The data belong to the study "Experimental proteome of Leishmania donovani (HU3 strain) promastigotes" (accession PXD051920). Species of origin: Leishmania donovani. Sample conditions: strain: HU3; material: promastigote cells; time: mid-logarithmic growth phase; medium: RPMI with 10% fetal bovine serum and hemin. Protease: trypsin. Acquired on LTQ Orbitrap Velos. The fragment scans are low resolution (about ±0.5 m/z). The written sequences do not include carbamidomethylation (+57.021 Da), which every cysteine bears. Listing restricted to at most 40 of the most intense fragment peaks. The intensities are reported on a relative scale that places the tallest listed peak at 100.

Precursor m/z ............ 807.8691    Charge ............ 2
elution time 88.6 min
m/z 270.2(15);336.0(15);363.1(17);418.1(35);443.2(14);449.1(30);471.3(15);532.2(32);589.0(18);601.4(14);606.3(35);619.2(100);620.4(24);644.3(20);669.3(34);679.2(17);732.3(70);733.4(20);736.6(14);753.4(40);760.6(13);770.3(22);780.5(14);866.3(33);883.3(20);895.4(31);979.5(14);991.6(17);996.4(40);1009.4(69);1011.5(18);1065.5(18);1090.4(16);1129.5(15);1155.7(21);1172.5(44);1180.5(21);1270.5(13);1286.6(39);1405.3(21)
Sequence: DGGVNYNYISNGEGR (99%)
Mods: none
Elemental formula: C67H99N21O26
Backbone bonds with an ion: 8 of 14
Fragment assignments:
ion	m/z
y4	418.1
b5	443.2
y5	532.2
b6	606.3
y6	619.2
y7	732.3
y7 M+1	733.4
b8-NH3	866.3
b8	883.3
y8	895.4
b9	996.4
y9	1009.4
b10-H2O	1065.5
y10	1172.5
b11-NH3	1180.5
y11	1286.6